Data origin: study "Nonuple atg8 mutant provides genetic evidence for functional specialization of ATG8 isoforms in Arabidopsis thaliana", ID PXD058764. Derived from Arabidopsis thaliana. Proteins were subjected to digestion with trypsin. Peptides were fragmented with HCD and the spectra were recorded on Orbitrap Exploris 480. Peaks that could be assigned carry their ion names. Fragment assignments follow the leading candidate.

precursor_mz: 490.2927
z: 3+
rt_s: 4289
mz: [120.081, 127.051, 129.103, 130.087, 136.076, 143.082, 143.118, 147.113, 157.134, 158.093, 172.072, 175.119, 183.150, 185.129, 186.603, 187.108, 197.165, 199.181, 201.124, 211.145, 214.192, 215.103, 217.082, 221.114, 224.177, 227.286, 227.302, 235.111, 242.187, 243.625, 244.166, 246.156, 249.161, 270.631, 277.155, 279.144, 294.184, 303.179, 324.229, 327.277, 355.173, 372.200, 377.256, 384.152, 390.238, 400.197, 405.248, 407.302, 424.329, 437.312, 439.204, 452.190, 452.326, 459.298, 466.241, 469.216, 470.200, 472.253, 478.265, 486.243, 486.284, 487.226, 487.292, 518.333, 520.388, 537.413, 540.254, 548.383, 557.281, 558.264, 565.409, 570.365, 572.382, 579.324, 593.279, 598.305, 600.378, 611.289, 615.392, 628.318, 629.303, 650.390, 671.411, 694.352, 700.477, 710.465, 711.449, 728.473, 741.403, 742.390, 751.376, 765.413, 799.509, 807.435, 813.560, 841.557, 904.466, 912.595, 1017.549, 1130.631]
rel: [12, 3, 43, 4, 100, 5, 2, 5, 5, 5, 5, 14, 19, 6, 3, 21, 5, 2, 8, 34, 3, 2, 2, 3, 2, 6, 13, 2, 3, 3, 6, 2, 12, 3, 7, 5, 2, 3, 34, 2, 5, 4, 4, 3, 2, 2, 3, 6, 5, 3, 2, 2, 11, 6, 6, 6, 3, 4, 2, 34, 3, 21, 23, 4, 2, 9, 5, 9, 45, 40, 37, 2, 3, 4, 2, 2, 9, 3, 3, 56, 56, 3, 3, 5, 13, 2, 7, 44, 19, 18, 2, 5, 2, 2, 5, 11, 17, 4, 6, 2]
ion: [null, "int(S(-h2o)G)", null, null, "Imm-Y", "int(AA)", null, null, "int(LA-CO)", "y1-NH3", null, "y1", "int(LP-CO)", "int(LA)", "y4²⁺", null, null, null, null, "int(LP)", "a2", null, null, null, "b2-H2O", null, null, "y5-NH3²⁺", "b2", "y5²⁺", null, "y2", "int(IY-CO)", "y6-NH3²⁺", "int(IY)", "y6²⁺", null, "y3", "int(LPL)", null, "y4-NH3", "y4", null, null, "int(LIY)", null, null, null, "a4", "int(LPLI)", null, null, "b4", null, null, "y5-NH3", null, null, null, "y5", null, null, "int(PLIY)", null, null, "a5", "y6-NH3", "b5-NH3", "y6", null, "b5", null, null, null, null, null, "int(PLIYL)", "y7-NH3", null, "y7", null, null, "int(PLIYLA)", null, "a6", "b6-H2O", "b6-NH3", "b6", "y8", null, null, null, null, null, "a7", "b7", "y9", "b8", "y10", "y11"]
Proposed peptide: KLPLIYLAANS(-h2o)GAR - 90%
Modifications: dehydration on S11 | Chemical formula: C68H113N19O17 | Theoretical neutral mass: 1467.8562 Da | Explained intensity: 65% | Cleavages seen: 12 of 13 | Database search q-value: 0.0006 | Measured neutral mass: 1467.856 Da | Order not shown by the fragments: K1-L2